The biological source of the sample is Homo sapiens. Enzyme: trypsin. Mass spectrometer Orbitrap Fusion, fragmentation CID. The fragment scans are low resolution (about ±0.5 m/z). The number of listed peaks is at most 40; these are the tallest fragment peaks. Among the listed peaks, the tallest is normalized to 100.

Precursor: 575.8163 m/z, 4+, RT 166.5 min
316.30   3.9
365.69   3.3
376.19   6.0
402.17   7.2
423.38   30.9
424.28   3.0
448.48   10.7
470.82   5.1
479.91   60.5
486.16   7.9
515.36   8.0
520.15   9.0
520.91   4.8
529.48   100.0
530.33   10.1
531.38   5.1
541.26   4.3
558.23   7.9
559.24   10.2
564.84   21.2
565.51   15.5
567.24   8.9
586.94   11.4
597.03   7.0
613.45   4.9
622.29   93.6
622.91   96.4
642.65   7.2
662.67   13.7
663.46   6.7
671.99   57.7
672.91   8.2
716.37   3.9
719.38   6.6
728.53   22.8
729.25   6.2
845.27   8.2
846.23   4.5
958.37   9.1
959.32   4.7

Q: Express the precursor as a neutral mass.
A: With 1.00728 as the proton mass, (m/z − 1.00728) × 4 = 2299.236 Da.

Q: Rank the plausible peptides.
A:
1) GHYTEGAELVDAVLDVVRK(tmt), probability 0.99

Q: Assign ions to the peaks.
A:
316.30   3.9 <y3++>
365.69   3.3 <y4++>
376.19   6.0 <y1+>
402.17   7.2 <unassigned>
423.38   30.9 <b8++ or y5++>
424.28   3.0 <unassigned>
448.48   10.7 <y10+++>
470.82   5.1 <unassigned>
479.91   60.5 <b9++ or y6++>
486.16   7.9 <unassigned>
515.36   8.0 <unassigned>
520.15   9.0 <b10-H2O++>
520.91   4.8 <unassigned>
529.48   100.0 <b10++ or y7++>
530.33   10.1 <unassigned>
531.38   5.1 <unassigned>
541.26   4.3 <unassigned>
558.23   7.9 <unassigned>
559.24   10.2 <unassigned>
564.84   21.2 <y8++>
565.51   15.5 <unassigned>
567.24   8.9 <unassigned>
586.94   11.4 <b11++>
597.03   7.0 <unassigned>
613.45   4.9 <unassigned>
622.29   93.6 <y9++ or b12++>
622.91   96.4 <unassigned>
642.65   7.2 <unassigned>
662.67   13.7 <b13-H2O++ or y10-H2O++>
663.46   6.7 <unassigned>
671.99   57.7 <y10++ or b13++>
672.91   8.2 <unassigned>
716.37   3.9 <unassigned>
719.38   6.6 <unassigned>
728.53   22.8 <y11++ or b14++>
729.25   6.2 <unassigned>
845.27   8.2 <b8+ or y5+>
846.23   4.5 <unassigned>
958.37   9.1 <b9+ or y6+>
959.32   4.7 <unassigned>

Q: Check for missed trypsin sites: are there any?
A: 1; cleavage was missed after R18.

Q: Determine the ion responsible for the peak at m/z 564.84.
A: Peak at m/z 564.84, assigned y8++: the last 8 residues (AVLDVVRK), charge 2+.

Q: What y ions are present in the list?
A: y1, y3, y4, y8 and y10.